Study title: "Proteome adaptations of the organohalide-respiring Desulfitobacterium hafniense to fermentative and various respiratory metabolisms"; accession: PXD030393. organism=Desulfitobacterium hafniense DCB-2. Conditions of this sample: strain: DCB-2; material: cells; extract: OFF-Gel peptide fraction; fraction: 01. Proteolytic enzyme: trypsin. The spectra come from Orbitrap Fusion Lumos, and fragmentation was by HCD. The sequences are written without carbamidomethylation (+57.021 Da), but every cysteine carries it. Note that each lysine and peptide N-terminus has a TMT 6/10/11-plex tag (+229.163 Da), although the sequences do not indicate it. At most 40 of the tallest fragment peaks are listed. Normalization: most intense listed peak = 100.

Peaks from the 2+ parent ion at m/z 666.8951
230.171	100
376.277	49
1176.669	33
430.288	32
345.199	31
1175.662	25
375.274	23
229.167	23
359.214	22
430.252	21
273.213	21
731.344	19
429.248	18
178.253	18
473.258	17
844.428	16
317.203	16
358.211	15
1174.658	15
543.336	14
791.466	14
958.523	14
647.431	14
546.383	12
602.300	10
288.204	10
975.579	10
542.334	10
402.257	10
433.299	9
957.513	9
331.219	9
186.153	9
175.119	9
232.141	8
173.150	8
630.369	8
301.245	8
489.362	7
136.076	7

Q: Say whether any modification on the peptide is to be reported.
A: No.

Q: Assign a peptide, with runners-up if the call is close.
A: QDEELLK
Posterior probability: 0.98

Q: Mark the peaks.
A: whole tag 230.171 | y1 376.277 | b4 731.344 | b2 473.258 | b5 844.428 | b3 602.300 | b6 957.513 | y2 489.362

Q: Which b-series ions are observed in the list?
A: b2, b3, b4, b5 and b6.

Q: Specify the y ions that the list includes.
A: y1 and y2.

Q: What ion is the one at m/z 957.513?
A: Peak at m/z 957.513, assigned b6: the first 6 residues (QDEELL), charge 1+.

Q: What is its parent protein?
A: Diguanylate cyclase (Dhaf_1751, B8FPY3), residues 217 to 223.